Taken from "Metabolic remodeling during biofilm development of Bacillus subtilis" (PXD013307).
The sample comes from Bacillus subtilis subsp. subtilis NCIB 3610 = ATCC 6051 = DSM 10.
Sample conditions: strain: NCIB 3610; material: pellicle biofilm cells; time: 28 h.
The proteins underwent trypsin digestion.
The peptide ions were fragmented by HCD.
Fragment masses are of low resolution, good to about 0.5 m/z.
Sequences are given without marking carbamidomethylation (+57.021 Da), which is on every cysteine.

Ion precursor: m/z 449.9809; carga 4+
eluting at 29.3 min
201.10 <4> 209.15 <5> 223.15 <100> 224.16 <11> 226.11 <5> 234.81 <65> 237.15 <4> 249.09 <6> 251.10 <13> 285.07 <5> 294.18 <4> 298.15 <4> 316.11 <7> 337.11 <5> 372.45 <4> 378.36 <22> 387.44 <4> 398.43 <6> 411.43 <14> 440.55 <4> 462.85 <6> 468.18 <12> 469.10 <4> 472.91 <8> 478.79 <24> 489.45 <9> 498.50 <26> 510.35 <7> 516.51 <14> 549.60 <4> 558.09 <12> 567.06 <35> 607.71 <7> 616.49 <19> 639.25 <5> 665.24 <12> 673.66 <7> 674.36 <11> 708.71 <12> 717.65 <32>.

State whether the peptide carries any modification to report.
No modification to report.

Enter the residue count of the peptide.
The peptide has 15 residues.

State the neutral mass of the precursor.
1795.894 Da; that is (m/z − 1.00728) times 4.

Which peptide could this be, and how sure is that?
* SYLSDVHAEVIDHRR | very strong, 99%

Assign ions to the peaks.
223.15 -> a2, 234.81 -> y3²⁺, 567.06 -> y9²⁺, 717.65 -> y12²⁺, 498.50 -> y8²⁺, 478.79 -> y12³⁺, 378.36 -> y9³⁺, 616.49 -> y10²⁺, 516.51 -> y13³⁺, 411.43 -> y10³⁺, 251.10 -> b2, 665.24 -> b6 or b12²⁺, 468.18 -> y3, 462.85 -> y7²⁺, 469.10 -> y3 M+1

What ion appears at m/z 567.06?
The peak at m/z 567.06 is assigned to y9²⁺, which represents the last 9 residues (HAEVIDHRR), charge 2+.

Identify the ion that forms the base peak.
m/z 223.15 is due to a2, that is, the first 2 residues (SY), charge 1+, minus CO.

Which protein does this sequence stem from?
5-amino-6-(5-phospho-D-ribitylamino)uracil phosphatase YitU (yitU, P70947), residues 166 to 180.